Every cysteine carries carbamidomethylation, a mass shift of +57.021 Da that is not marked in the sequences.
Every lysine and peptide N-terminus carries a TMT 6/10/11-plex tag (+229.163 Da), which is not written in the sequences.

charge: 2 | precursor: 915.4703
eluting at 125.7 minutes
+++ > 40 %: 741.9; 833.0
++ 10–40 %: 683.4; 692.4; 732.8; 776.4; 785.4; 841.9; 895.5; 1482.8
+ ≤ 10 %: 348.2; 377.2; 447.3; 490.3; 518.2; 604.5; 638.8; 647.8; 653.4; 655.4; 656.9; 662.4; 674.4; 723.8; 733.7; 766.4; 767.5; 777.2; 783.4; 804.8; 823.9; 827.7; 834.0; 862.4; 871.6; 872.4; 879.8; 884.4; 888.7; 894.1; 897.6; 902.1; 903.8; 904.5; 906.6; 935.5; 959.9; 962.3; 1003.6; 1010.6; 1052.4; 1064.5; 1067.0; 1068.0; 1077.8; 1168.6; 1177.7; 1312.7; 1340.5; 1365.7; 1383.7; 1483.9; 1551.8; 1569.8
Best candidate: FIYLEDGTGSAVSLE
Confidence in the match: confident
Mods: only the fixed ones
Explained intensity: 25%
Cleavages seen: 11 of 14
Source protein: Tumor necrosis factor receptor superfamily member 10A (TNFRSF10A, O00220)
Location: 454-468
Observed mass: 1828.926 Da
Peak labels:
- 348.2: y3
- 447.3: y4
- 518.2: y5
- 662.4: y7
- 935.5: y10
- 1064.5: y11
- 1177.7: y12
- 1340.5: y13
- 377.2: b1
- 490.3: b2
- 653.4: b3
- 766.4: b4
- 895.5: b5
- 1010.6: b6
- 1168.6: b8
- 1312.7: b10
- 1383.7: b11
- 1482.8: b12
- 1569.8: b13
- 1365.7: b11-H2O
- 1551.8: b13-H2O
- 906.6: parent-H2O^2+
- 1483.9: b12 iso1

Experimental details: Sample source (organism): Homo sapiens. Experimental condition: fraction: 5. Enzymatic digestion was performed using trypsin. Acquired on Orbitrap Fusion Lumos with CID. Fragment tolerance: 0.5 m/z.